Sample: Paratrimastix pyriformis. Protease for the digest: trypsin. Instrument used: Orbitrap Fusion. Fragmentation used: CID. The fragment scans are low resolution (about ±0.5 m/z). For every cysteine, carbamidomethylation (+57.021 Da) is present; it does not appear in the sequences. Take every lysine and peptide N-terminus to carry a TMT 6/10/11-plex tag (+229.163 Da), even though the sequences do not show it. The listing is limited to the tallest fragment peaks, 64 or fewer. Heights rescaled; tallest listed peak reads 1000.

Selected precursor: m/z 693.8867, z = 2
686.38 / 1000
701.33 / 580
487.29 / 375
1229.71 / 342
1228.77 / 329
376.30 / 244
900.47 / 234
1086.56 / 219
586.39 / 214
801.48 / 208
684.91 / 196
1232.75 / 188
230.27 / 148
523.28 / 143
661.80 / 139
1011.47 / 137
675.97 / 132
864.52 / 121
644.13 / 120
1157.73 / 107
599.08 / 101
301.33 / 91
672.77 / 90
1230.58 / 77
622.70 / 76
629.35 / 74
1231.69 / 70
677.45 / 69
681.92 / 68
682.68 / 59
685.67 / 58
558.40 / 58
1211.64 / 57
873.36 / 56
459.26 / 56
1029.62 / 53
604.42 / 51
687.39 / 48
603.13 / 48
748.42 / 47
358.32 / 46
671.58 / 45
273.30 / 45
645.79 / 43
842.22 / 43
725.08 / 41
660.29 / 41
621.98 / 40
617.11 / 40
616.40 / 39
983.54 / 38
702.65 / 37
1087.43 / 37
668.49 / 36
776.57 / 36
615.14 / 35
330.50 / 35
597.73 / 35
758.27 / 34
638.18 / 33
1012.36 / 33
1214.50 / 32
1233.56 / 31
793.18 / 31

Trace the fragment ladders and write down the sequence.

Precursor m/z = 693.8867, charge = 2+, neutral mass = 1385.759 Da.

y ladder, starting at 19.018 for water plus a proton, read from the C-terminus:
y1 376.30: +357.28 = K(+229.16)
y2 523.28: +146.98 = F
y3 686.38: +163.10 = Y
y4 801.48: +115.10 = D
y5 900.47: +98.99 = V
y6 1029.62: +129.15 = E
y7 1086.56: +56.94 = G
Interval from the last y ion to the full peptide (MH+): 300.21 = A with the terminal +229.16

From the N-terminus, the b series, with one proton (1.007) as its origin:
b1 301.33: +300.32 = A with the terminal +229.16
b ion 487.29: +185.96 = possibly W, or A + D, or E + G, or S + V (order not shown)
b ion 586.39: +99.10 = V
b ion 701.33: +114.94 = D
b ion 864.52: +163.19 = Y
b ion 1011.47: +146.95 = F
Remainder from the last b ion to MH+ minus water: 357.29 = K(+229.16)

We match the spectrum to AGEVDYFK, calculated mass 1385.760 Da.

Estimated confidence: firm, 99%
Annotated peaks: {"y1": 376.30, "y2": 523.28, "y3": 686.38, "y4": 801.48, "y5": 900.47, "y6": 1029.62, "y7": 1086.56, "b1": 301.33, "b3": 487.29, "b4": 586.39, "b5": 701.33, "b6": 864.52, "b7": 1011.47, "y3-18": 668.49, "a1": 273.30, "a3": 459.26, "a4": 558.40, "a7": 983.54, "precursor-18^2+": 684.91, "y3 isotope": 687.39, "b7 isotope": 1012.36, "y7 isotope": 1087.43}